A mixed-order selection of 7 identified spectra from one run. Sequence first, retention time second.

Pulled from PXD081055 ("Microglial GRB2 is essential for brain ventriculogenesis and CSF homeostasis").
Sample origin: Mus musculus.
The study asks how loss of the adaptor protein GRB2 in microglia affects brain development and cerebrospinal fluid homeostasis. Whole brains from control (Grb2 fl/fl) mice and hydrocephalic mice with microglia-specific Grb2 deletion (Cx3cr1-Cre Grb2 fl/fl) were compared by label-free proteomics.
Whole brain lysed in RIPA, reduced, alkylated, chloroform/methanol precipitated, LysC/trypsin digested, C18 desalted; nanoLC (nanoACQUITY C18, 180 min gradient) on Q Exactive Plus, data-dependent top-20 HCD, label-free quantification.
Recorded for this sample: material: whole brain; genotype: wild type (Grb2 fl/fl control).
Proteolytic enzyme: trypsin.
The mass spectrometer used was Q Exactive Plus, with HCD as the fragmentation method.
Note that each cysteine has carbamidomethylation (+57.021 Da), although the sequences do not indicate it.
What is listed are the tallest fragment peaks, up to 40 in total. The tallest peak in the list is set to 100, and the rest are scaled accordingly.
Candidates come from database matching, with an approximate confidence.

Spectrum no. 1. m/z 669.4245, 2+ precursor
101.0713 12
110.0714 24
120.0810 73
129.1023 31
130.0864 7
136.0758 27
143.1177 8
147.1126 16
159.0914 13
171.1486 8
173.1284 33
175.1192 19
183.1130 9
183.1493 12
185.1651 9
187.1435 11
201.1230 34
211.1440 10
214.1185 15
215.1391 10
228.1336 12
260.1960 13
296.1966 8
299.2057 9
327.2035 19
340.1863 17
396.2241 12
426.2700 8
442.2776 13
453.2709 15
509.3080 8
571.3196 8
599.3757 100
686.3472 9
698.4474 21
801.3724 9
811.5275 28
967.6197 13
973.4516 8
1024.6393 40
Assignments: y1-H2O 129.1023; y1-NH3 130.0864; y1 147.1126; a2 173.1284; b2-H2O 183.1130; internal PL-CO 183.1493; b2 201.1230; internal PL 211.1440; internal GGV 214.1185; internal IGG 228.1336; y2 260.1960; b3-H2O 296.1966; internal IGGV 327.2035; internal PLE 340.1863; internal PLEL 453.2709; b6-H2O 509.3080; y5 599.3757; y6 698.4474; y7 811.5275; y9 967.6197; y10 1024.6393
Proposed peptides: {"ISIGGVLVPLELK": "99%"}
RT: 151.1 min

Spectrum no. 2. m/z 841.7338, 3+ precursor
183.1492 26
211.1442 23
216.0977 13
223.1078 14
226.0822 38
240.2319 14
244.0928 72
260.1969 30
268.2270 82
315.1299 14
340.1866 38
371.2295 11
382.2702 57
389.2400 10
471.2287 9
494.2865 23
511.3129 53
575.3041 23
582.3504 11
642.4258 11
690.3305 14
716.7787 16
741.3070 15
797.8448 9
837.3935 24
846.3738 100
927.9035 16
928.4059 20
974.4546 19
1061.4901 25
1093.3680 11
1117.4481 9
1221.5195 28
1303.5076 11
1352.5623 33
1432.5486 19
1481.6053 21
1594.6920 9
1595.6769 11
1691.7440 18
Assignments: internal PL-CO 183.1492; internal PL 211.1442; internal NE-CO 216.0977; internal NE-H2O 226.0822; a1 240.2319; internal NE 244.0928; y2 260.1969; b1 268.2270; internal NEA 315.1299; internal PLE 340.1866; y3-H2O 371.2295; b2 382.2702; y3 389.2400; internal PLEM 471.2287; b3-NH3 494.2865; b3 511.3129; y5 575.3041; b4 582.3504; y6 690.3305; y12++ 741.3070; y13++ 797.8448; y7 837.3935; y14++ 846.3738; y15++ 927.9035; y15++ iso1 928.4059; y8 974.4546; y9 1061.4901; y10 1221.5195; y11 1352.5623; y12 1481.6053; y13 1594.6920; y14 1691.7440
Proposed peptides: {"[+210.1984]-GNEASYPLEMCSHFDADEIK": "90%"}
RT: 174.6 min

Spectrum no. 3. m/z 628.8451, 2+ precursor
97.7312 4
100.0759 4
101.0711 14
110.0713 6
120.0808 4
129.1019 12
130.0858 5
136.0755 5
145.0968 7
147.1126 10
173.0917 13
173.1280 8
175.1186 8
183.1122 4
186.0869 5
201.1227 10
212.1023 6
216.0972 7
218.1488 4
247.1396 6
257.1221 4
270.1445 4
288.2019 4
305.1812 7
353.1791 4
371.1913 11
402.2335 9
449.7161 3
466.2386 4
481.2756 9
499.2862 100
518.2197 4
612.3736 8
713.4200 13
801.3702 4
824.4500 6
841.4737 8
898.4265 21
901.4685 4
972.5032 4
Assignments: imm(Q) 101.0711; y1-H2O 129.1019; y1-NH3 130.0858; y1 147.1126; a2 173.1280; b2-H2O 183.1122; b2 201.1227; internal SQ 216.0972; y2 218.1488; internal QQ 257.1221; b3-H2O 270.1445; y3 305.1812; internal PPSA 353.1791; y4 402.2335; y5-H2O 481.2756; y5 499.2862; y6 612.3736; y7 713.4200; y8-NH3 824.4500; y8 841.4737
Proposed peptides: {"ISSQQTIPPSAK": "99%"}
RT: 33.4 min

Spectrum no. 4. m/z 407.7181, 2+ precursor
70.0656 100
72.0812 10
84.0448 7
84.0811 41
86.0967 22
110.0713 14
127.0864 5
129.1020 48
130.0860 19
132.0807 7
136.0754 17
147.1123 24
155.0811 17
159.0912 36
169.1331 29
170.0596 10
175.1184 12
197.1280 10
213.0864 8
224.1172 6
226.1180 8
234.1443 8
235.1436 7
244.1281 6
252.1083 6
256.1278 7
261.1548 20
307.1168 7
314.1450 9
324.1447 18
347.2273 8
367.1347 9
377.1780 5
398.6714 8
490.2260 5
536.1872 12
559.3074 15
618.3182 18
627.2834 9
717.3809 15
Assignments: imm(P) 70.0656; imm(K-NH3) 84.0811; imm(L/I) 86.0967; a2 127.0864; y1-H2O 129.1020; y1-NH3 130.0860; y1 147.1123; b2 155.0811; y2 234.1443; b3 256.1278; y3 347.2273; y5 559.3074; y7 717.3809
Proposed peptides: {"PGTPDLSK": "99%"}
RT: 23.5 min

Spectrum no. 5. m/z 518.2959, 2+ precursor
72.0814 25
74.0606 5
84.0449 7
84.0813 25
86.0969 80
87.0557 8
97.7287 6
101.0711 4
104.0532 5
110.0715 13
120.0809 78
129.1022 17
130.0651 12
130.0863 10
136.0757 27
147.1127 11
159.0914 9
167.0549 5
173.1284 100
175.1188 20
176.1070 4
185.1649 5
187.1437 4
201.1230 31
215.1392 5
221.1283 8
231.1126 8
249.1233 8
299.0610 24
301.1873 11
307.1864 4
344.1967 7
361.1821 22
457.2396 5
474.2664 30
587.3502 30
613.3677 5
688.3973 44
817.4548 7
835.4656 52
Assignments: imm(T) 74.0606; imm(E-H2O) 84.0449; imm(L/I) 86.0969; imm(F) 120.0809; a2 173.1284; y1 175.1188; internal TL-CO 187.1437; b2 201.1230; internal TL 215.1392; internal FT-CO 221.1283; internal FT-H2O 231.1126; internal FT 249.1233; y3 361.1821; y4-NH3 457.2396; y4 474.2664; y5 587.3502; y6 688.3973; y7-H2O 817.4548; y7 835.4656
Proposed peptides: {"SLFTLLGER": "99%"}
RT: 126.9 min

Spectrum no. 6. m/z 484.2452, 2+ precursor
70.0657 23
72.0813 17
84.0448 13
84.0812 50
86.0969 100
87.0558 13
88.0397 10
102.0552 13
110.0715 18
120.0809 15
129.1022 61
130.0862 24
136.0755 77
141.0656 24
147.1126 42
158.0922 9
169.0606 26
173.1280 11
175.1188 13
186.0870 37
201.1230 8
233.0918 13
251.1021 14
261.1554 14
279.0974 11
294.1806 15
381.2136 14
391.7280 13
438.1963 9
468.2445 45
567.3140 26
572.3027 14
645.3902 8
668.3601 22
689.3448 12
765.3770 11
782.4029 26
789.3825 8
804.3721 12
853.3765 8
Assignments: imm(V) 72.0813; imm(K-NH3) 84.0812; imm(N) 87.0558; imm(F) 120.0809; y1-H2O 129.1022; y1-NH3 130.0862; y1 147.1126; a2 158.0922; b2-NH3 169.0606; b2 186.0870; y2 294.1806; y3 381.2136; y4 468.2445; y5 567.3140; y6 668.3601; y7-NH3 765.3770; y7 782.4029
Proposed peptides: {"ANNTVSSFK": "99%"}
RT: 25.7 min

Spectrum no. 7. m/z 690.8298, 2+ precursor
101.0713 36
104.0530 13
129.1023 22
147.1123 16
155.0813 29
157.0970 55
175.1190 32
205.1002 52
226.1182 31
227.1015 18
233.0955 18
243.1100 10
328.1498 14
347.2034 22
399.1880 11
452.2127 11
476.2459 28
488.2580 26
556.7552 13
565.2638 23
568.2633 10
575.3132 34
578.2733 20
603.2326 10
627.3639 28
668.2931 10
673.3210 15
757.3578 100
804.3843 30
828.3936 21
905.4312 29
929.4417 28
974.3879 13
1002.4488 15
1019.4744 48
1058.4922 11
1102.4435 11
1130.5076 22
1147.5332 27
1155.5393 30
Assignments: b2 155.0813; y1 175.1190; b3 226.1182; internal PET 328.1498; internal APET 399.1880; b5 452.2127; y6 488.2580; y13++ 578.2733; y9 757.3578; y10 828.3936; y11 929.4417; y12 1058.4922; y13 1155.5393
Proposed peptides: {"PGAPETAPGDGAGAGR": "99%"}
RT: 21.8 min